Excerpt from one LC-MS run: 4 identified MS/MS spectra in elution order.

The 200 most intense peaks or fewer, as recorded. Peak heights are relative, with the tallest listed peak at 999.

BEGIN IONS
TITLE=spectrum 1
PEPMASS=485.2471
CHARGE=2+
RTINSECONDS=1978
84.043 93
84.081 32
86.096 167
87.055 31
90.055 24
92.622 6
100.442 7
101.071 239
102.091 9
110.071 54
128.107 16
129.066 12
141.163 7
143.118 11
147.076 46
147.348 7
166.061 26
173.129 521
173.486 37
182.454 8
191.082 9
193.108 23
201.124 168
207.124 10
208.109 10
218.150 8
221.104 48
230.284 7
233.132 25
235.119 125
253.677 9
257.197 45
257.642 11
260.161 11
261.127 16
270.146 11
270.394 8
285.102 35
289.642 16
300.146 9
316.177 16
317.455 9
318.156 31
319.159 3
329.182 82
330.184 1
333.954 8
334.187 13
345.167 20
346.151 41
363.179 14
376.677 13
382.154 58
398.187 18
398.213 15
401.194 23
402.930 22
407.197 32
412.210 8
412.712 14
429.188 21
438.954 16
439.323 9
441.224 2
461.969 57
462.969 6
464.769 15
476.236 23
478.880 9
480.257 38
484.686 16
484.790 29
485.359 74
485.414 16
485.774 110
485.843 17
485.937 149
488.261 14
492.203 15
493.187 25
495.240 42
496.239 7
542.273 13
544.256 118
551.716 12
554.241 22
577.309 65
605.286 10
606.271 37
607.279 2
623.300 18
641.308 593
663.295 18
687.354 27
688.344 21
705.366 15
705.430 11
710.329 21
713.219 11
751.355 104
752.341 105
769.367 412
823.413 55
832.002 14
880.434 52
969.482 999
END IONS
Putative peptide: SLQPHM(ox)IGA
Reliability: 0.99
Monoisotopic mass: 968.4750 Da | Cleavages seen: 7 of 8
Marked peaks: imm. Q-NH3 at 84.043; imm. L/I at 86.096; y1 at 90.055; imm. Q at 101.071; imm. H at 110.071; y2-H2O at 129.066; y2 at 147.076; a2 at 173.129; b2 at 201.124; int. PH-CO at 207.124; int. M(ox)I-CO at 233.132; int. PH at 235.119; y3 at 260.161; int. M(ox)I at 261.127; int. HM(ox) at 285.102; b3 at 329.182; b3 isotope at 330.184; int. QPH at 363.179; y7-NH3 2+ at 376.677; int. PHM(ox) at 382.154; int. HM(ox)I at 398.187; y4 at 407.197; b7 2+ at 412.210; parent-H2O 2+ at 476.236; y5-CH4SO at 480.257; int. PHM(ox)I at 495.240; int. PHM(ox)I isotope at 496.239; y5 at 544.256; y6-CH4SO at 577.309; y6 at 641.308; y7-CH4SO at 705.366; b6 at 710.329; y7-NH3 at 752.341; y7 at 769.367; b7 at 823.413; b8 at 880.434; parent at 969.482

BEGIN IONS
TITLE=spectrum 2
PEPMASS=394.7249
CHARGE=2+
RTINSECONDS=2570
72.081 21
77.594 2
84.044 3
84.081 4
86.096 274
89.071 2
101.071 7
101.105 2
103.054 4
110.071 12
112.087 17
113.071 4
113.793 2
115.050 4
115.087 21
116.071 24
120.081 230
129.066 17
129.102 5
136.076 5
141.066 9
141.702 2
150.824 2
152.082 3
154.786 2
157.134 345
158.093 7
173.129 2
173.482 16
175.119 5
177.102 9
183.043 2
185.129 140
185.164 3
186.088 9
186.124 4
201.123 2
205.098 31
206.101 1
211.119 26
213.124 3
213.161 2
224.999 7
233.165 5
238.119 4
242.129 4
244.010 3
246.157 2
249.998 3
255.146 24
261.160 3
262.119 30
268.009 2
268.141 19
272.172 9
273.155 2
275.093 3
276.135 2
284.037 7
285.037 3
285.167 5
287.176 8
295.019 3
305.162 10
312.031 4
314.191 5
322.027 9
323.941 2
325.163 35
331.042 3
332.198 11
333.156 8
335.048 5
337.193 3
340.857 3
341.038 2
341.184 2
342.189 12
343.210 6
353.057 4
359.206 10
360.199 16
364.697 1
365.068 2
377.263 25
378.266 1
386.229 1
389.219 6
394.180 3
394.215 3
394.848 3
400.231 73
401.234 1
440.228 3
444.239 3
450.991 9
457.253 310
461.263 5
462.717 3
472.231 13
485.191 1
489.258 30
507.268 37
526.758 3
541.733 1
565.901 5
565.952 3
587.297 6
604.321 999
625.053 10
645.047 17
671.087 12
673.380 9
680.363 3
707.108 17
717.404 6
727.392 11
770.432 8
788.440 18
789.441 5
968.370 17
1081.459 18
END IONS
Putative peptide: AIFGGARP
Reliability: 0.99
Monoisotopic mass: 787.4341 Da | Cleavages seen: 7 of 7
Marked peaks: imm. L/I at 86.096; int. GA-CO at 101.071; imm. R-NH3 at 112.087; int. GG at 115.050; y1 at 116.071; imm. F at 120.081; int. GA at 129.066; a2 at 157.134; int. FG-CO at 177.102; b2 at 185.129; int. GGA at 186.088; int. FG at 205.098; int. FG isotope at 206.101; int. IF-CO at 233.165; y2-NH3 at 255.146; int. IF at 261.160; int. FGG at 262.119; y2 at 272.172; int. GAR at 285.167; b3-H2O at 314.191; b3 at 332.198; int. FGGA at 333.156; b7 2+ at 337.193; int. GGAR at 342.189; y3 at 343.210; y7 2+ at 359.206; b4 at 389.219; y4 at 400.231; y4 isotope at 401.234; y5-NH3 at 440.228; y5 at 457.253; y6-NH3 at 587.297; y6 at 604.321; b7 at 673.380; y7 at 717.404; parent at 788.440; parent isotope at 789.441

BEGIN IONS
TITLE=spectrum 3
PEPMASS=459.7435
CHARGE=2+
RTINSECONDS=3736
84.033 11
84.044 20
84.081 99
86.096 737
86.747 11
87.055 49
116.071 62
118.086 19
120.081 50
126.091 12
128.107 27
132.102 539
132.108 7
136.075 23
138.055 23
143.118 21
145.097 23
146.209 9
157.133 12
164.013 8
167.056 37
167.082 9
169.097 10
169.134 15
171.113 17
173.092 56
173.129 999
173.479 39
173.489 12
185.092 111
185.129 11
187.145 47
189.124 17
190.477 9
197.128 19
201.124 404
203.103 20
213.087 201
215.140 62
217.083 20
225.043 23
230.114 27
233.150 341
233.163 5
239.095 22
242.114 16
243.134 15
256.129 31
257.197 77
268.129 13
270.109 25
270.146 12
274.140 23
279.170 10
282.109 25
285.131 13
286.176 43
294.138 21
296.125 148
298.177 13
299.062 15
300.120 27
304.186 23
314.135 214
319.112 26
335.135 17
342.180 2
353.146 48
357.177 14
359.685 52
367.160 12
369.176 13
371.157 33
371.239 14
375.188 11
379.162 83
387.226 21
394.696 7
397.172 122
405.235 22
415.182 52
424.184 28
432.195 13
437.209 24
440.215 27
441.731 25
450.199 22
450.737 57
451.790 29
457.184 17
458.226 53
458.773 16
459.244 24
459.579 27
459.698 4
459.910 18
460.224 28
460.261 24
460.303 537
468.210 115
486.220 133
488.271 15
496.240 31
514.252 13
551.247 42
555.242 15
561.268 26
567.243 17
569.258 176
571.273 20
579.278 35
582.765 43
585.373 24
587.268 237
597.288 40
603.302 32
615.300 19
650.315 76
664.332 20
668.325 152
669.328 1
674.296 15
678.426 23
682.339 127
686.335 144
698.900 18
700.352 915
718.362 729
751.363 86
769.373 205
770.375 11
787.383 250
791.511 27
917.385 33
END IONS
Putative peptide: SLPDTTATL
Reliability: 0.99
Monoisotopic mass: 917.4706 Da | Cleavages seen: 6 of 8
Marked peaks: imm. L/I at 86.096; y1 at 132.102; int. TA-CO at 145.097; int. TA at 173.092; a2 at 173.129; int. PD-CO at 185.092; b2 at 201.124; int. TT at 203.103; int. PD at 213.087; y2-H2O at 215.140; int. DT at 217.083; y2 at 233.150; int. TTA-H2O at 256.129; int. TTA at 274.140; y3-H2O at 286.176; int. PDT-H2O at 296.125; b3 at 298.177; y3 at 304.186; int. PDT at 314.135; int. TTAT at 375.188; y4-H2O at 387.226; y4 at 405.235; int. PDTT at 415.182; parent-H2O 2+ at 450.737; int. PDTTA at 486.220; y5-H2O at 488.271; b5-H2O at 496.240; b5 at 514.252; int. PDTTAT at 587.268; b6-H2O at 597.288; y6-H2O at 603.302; b6 at 615.300; b7-H2O at 668.325; b7-H2O isotope at 669.328; b7 at 686.335; y7-H2O at 700.352; y7 at 718.362; b8-H2O at 769.373; b8-H2O isotope at 770.375; b8 at 787.383

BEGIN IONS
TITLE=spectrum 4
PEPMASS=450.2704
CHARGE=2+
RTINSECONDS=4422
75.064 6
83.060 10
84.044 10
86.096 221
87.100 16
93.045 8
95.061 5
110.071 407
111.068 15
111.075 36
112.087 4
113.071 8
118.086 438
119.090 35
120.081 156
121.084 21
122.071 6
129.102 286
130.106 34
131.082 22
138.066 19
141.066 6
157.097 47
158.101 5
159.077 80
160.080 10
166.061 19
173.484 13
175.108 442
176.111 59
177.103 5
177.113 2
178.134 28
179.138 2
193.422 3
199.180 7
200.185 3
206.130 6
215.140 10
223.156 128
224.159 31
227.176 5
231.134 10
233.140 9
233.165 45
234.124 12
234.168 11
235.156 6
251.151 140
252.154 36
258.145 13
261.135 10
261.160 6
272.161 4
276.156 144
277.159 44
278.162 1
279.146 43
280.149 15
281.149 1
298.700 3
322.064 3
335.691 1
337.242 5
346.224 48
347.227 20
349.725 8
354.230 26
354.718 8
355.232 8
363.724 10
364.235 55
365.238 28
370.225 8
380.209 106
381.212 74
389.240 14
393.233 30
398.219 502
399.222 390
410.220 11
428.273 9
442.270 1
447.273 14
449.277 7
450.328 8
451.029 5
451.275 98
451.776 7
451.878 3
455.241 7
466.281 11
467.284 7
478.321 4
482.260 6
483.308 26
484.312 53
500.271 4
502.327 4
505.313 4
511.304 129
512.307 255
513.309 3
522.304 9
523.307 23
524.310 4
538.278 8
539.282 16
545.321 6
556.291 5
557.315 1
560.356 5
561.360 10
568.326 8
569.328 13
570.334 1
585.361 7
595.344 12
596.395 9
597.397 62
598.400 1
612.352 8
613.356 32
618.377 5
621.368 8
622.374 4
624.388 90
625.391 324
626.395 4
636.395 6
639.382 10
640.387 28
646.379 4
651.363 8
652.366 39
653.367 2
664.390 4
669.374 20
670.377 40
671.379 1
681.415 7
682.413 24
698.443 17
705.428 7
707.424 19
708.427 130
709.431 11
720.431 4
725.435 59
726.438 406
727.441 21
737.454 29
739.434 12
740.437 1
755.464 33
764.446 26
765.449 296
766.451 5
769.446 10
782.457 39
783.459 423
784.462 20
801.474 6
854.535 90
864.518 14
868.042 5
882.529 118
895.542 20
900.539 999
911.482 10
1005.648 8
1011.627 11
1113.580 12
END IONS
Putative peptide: FIHIITGV
Reliability: 0.99
Monoisotopic mass: 898.5276 Da | Cleavages seen: 6 of 7
Marked peaks: imm. L/I at 86.096; imm. L/I isotope at 87.100; imm. H at 110.071; imm. H isotope at 111.075; y1 at 118.086; y1 isotope at 119.090; imm. F at 120.081; imm. F isotope at 121.084; y2-H2O at 157.097; y2-H2O isotope at 158.101; y2 at 175.108; y2 isotope at 176.111; y2 2nd isotope at 177.113; a2 at 233.165; a2 isotope at 234.168; y3-H2O at 258.145; b2 at 261.160; int. ITG at 272.161; y3 at 276.156; y3 isotope at 277.159; y3 2nd isotope at 278.162; int. IHI at 364.235; int. IHI isotope at 365.238; a3 at 370.225; b3-H2O at 380.209; y4 at 389.240; b3 at 398.219; a4 at 483.308; y5-H2O at 484.312; y5 at 502.327; b4 at 511.304; a5 at 596.395; y6-H2O at 621.368; y6-H2O isotope at 622.374; b5 at 624.388; y6 at 639.382; b6-H2O at 707.424; b6 at 725.435; b7-H2O at 764.446; b7 at 782.457

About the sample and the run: Sampled organism(s): Homo sapiens. Recorded for this sample: run type: fraction series; strain: SK-N-MC expressing HLA-A*02:01; material: cells; health: Ewing sarcoma; treatment: untreated; extract: HLA class I peptides (bb7.2 immunoprecipitation); fraction: 6. Undigested sample; no protease applied. The spectra were recorded on Orbitrap Fusion.